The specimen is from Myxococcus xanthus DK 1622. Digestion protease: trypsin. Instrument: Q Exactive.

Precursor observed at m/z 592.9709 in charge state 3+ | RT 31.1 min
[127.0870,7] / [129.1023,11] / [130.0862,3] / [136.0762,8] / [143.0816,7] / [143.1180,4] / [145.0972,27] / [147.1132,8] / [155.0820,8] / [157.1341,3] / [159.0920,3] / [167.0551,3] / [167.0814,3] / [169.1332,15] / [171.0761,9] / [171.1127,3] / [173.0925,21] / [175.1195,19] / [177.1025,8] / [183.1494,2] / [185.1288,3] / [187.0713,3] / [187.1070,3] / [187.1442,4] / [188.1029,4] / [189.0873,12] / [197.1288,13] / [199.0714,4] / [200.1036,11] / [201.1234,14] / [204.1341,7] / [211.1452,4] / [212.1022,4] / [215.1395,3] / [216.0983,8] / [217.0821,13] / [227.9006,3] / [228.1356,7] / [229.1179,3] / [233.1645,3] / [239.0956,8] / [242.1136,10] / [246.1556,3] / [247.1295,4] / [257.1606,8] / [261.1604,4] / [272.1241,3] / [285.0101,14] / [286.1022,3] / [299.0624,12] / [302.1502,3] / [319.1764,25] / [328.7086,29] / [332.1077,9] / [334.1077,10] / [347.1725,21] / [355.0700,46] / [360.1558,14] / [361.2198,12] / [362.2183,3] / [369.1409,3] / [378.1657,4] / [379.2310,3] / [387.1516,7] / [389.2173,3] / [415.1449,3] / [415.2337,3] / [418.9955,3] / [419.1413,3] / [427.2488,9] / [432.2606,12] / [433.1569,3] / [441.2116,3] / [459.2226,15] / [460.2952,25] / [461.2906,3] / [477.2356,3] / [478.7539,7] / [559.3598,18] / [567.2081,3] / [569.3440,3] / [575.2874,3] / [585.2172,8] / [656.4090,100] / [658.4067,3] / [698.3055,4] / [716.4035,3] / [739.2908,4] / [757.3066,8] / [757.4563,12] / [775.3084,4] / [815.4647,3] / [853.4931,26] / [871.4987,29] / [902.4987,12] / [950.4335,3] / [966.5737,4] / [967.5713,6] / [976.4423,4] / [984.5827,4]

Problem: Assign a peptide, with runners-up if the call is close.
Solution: ATSEDSTTINTPVVSVR (99%)

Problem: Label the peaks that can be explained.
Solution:
145.0972	a2
155.0820	b2-18
169.1332	int. PV-28
171.0761	int. TS-18
173.0925	b2
175.1195	y1
187.1070	int. VS
187.1442	int. TI-28
188.1029	int. NT-28
189.0873	int. TS
197.1288	int. PV
199.0714	int. SE-18
215.1395	int. TI
216.0983	int. NT
217.0821	int. SE
228.1356	int. IN
242.1136	b3-18
257.1606	y2-17
328.7086	y6^2
332.1077	int. SED
361.2198	y3
379.2310	y7^2
419.1413	int. SEDS
427.2488	y8-18^2
433.1569	int. TSED
460.2952	y4
559.3598	y5
656.4090	y6
757.4563	y7
775.3084	b8-18
853.4931	y8-18
871.4987	y8
966.5737	y9-18
967.5713	y9-17
984.5827	y9

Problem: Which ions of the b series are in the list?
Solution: b2.

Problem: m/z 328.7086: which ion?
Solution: That peak, m/z 328.7086, is y6^2: the last 6 residues (PVVSVR), charge 2+.

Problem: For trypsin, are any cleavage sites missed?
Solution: It has none.